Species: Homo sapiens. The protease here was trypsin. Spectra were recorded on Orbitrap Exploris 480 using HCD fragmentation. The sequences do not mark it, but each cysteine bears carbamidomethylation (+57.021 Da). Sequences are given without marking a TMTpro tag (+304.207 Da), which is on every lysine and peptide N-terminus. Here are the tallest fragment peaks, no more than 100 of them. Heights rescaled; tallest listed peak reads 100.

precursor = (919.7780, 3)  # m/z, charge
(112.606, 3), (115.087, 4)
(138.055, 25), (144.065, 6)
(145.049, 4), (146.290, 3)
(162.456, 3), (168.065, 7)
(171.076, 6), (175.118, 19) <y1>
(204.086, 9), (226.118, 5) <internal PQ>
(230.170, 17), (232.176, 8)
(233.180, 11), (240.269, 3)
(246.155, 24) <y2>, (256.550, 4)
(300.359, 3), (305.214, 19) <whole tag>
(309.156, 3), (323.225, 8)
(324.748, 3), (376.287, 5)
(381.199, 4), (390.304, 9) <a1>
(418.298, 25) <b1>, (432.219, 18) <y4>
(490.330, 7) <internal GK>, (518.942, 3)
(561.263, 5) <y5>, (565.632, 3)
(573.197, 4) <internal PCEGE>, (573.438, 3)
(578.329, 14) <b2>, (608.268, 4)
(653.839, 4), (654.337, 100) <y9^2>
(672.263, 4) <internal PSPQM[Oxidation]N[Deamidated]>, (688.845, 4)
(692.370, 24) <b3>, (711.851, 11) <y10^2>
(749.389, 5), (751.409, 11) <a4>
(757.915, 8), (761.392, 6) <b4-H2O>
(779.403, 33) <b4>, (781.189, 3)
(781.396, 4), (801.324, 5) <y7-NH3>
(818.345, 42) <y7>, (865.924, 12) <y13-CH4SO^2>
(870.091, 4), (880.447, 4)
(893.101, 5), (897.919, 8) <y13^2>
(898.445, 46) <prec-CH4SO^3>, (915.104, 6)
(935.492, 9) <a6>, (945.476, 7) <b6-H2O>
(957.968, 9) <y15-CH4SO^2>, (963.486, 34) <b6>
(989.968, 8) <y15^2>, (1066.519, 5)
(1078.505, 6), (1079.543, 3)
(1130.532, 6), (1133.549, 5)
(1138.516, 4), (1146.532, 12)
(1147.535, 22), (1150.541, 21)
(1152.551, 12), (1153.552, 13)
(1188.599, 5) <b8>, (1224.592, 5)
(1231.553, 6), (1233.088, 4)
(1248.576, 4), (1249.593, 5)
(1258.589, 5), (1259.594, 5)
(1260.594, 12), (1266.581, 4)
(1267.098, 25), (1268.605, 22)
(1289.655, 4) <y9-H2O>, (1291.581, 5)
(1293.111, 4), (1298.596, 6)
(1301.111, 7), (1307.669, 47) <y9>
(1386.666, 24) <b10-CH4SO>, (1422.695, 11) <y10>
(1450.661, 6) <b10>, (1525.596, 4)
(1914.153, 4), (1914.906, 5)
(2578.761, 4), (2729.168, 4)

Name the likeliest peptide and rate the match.
LCNSPSPQM[Oxidation]N[Deamidated]GKPCEGEAR
Reliability: strong, 95%

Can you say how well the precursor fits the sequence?
The computed m/z is 919.7798; the error is therefore -2.0 ppm.